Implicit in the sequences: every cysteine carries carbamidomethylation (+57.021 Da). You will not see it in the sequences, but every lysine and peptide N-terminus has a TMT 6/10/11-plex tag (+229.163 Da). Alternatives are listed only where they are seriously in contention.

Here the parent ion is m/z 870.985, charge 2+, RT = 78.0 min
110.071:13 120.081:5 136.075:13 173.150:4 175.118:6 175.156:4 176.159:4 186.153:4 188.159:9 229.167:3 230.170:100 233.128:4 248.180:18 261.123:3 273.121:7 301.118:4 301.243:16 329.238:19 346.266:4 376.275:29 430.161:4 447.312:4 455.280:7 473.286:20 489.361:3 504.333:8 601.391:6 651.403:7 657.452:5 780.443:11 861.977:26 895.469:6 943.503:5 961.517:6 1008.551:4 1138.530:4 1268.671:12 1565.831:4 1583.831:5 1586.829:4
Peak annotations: -
Suggested sequence: no confident match
Neutral mass: 1739.955 Da

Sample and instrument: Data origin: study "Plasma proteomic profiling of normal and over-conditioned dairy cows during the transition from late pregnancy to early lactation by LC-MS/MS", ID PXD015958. The sample analysed here came from Bos taurus. Sample conditions: strain: Holstein; material: blood plasma. Digestion: trypsin. Spectrometer: Q Exactive Plus.